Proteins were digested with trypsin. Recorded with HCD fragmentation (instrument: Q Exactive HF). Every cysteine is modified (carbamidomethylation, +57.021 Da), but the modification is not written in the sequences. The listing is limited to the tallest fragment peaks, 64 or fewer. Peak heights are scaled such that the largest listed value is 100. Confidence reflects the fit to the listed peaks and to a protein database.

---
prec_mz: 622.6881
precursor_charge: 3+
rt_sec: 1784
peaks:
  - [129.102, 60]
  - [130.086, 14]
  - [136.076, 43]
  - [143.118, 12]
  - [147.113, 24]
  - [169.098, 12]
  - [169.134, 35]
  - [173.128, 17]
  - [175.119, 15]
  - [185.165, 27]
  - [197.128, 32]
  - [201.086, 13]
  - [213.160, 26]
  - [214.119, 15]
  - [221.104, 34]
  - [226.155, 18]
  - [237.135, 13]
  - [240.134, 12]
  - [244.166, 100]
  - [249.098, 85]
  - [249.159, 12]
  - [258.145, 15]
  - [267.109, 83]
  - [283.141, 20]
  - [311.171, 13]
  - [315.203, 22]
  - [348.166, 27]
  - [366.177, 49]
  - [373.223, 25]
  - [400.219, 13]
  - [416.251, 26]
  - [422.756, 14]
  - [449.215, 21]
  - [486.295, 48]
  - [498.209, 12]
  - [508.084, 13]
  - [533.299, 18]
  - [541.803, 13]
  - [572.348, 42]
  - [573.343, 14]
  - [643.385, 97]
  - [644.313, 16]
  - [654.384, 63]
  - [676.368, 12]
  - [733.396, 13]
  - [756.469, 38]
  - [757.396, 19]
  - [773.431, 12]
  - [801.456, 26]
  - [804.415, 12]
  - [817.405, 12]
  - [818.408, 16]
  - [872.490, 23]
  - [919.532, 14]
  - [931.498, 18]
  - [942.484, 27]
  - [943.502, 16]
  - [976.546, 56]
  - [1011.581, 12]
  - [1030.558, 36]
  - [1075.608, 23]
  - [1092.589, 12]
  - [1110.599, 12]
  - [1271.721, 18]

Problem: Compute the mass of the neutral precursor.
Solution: Neutral mass: 1865.042 Da; formula: (m/z − 1.00728) × 3.

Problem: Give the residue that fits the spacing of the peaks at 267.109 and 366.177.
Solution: Observed difference: 99.068. Matching residue: valine (V). Residue mass: 99.068.

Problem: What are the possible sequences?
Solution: {"EHVTKPVVGYIAGVTAPK": "high, 99%"}

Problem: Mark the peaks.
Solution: 129.102 = y1-H2O+, 130.086 = y1-NH3+, 136.076 = imm(Y), 147.113 = y1+, 169.098 = internal AP, 169.134 = internal PV-CO, 197.128 = internal PV, 226.155 = y2-H2O+, 237.135 = internal HV, 240.134 = internal GVT-H2O, 244.166 = y2+, 249.098 = b2-H2O+, 249.159 = y5-H2O++, 258.145 = internal GVT, 267.109 = b2+, 315.203 = y3+, 348.166 = b3-H2O+, 366.177 = b3+, 416.251 = y4+, 449.215 = b4-H2O+, 572.348 = y6+, 643.385 = y7+, 676.368 = b13++, 756.469 = y8+, 773.431 = b7-H2O+, 872.490 = b8-H2O+, 919.532 = y9+, 976.546 = y10+, 1075.608 = y11+, 1092.589 = b10-H2O+, 1110.599 = b10+, 1271.721 = y13+

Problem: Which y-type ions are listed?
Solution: y1, y2, y3, y4, y6, y7, y8, y9, y10, y11 and y13.

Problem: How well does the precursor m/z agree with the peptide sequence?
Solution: The calculated value is m/z 622.6876, and the resulting error is +0.7 ppm.